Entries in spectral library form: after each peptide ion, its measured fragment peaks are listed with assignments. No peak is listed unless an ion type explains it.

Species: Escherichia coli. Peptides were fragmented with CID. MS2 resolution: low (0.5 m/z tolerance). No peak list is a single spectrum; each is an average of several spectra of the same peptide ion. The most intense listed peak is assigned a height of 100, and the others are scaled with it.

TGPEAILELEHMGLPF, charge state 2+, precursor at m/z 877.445
263.2 14 y2
689.8 3 b13^2+
701.2 4 y6
702.2 1 y6 13C
746.5 7 b14^2+
830.4 3 y7
943.4 3 y8
1053.4 5 b10
1185.5 3 y10
1186.6 1 y10 13C
1190.3 3 b11
1191.5 2 b11 13C
1321.6 4 b12
1322.7 2 b12 13C
1378.5 5 b13
1379.7 2 b13 13C
1491.6 100 b14
1492.7 51 b14 13C
Posterior probability: 0.99